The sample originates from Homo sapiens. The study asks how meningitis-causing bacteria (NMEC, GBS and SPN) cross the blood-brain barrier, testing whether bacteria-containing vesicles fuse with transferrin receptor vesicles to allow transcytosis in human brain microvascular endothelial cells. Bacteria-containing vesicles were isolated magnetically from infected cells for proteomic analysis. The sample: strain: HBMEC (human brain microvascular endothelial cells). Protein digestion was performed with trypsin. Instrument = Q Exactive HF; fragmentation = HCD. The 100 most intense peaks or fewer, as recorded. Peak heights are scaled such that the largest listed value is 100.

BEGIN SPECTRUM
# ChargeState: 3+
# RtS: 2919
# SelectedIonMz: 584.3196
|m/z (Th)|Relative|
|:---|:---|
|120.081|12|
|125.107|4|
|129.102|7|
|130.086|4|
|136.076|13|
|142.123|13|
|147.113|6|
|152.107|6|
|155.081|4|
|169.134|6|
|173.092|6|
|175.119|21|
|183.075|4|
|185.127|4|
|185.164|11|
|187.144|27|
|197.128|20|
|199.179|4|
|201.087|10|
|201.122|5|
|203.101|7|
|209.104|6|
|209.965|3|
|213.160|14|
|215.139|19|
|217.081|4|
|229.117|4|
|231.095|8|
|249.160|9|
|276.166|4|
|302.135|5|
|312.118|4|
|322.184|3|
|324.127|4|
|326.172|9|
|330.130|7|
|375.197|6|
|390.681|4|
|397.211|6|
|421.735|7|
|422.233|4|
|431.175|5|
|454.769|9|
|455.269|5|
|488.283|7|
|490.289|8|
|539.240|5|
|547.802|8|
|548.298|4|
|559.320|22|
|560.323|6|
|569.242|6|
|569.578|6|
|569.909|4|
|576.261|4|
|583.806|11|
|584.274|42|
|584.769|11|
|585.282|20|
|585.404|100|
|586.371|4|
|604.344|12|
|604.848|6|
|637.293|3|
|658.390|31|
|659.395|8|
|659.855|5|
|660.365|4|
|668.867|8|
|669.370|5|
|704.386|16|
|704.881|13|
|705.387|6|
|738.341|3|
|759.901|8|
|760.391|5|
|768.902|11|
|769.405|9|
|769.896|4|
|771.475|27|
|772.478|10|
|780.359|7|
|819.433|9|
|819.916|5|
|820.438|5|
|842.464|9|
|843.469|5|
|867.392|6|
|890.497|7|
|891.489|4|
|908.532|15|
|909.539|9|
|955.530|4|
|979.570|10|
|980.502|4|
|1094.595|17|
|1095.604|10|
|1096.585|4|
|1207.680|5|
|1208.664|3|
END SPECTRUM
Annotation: 175.12 = y1, 375.20 = y3, 488.28 = y4, 559.32 = y5, 658.39 = y6, 771.48 = y7, 908.53 = y8, 454.77 = y8^2, 979.57 = y9, 490.29 = y9^2, 1094.60 = y10, 547.80 = y10^2, 1207.68 = y11, 604.34 = y11^2, 668.87 = y12^2, 704.39 = y13^2, 768.90 = y14^2, 819.43 = y15^2, 215.14 = b2, 659.86 = y12-H2O^2, 759.90 = y14-H2O^2, 760.39 = y14-NH3^2, 197.13 = b2-H2O, 326.17 = b3-H2O, 397.21 = b4-H2O, 187.14 = a2, 173.09 = int EA-CO, 183.08 = int EA-H2O, 185.13 = int AL, 185.16 = int LV-CO, 201.09 = int EA, 201.12 = int ID-CO, 209.10 = int AH, 213.16 = int LV, 229.12 = int ID, 302.14 = int TEA, 312.12 = int EAE-H2O, 330.13 = int EAE, 431.18 = int TEAE, 455.27 = y8^2+i, 560.32 = y5+i, 604.85 = y11^2+i, 659.40 = y6+i, 669.37 = y12^2+i, 704.88 = y13^2+i, 705.39 = y13^2+2i, 769.41 = y14^2+i, 772.48 = y7+i, 909.54 = y8+i, 1095.60 = y10+i
Best candidate: LTEAEIDAHLVALAER, 99%
Mods: none
Formula: C76H127N21O26
Theoretical neutral mass: 1749.9261 Da
Mass error: +6.2 ppm
Cleavages seen: 14 of 15
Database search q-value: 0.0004
Protein: Proteasome subunit alpha type-6 (PSMA6, P60900)
Species: Homo sapiens
Observed mass: 1749.937 Da